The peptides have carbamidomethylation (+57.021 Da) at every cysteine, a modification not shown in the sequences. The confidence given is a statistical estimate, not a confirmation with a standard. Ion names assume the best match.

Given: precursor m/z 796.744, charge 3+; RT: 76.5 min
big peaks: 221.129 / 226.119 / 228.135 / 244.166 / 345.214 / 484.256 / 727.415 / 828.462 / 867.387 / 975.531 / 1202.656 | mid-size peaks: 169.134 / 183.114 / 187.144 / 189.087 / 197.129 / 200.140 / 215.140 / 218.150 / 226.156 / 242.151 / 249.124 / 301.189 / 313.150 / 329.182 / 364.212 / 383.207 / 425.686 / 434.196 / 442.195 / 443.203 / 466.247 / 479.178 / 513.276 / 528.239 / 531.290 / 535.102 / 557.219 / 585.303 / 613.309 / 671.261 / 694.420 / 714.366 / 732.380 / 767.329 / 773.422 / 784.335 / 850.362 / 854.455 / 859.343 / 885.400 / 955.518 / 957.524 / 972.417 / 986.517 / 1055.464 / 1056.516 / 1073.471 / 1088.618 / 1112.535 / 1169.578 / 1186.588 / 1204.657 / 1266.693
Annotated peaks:
244.166,y2 +PK
345.214,y3 +T
531.290,y4 +W
727.415,y6 +PV
364.212,y6++
828.462,y7 +T
975.531,y8 +F
1088.618,y9 +I
1202.656,y10 +N
189.087,b2 +TS
859.343,b8
1073.471,b10 +LT
226.156,y2-H2O
957.524,y8-H2O
1055.464,b10-H2O
313.150,int. SPQ
329.182,int. NLT
383.207,int. PVW
442.195,int. PQSE
484.256,int. TPVW
557.219,int. PQSED
671.261,int. PQSEDN
Leading candidate: TSPQSEDNLTLNIFTPVWTPK
How sure: high, 99%
Theoretical neutral mass: 2387.2009 Da
Matched intensity: 49%
Bond coverage: 11 of 20
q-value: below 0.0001
Measured neutral mass: 2387.210 Da

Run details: The peptides come from proteins digested with trypsin. Fragmented by HCD.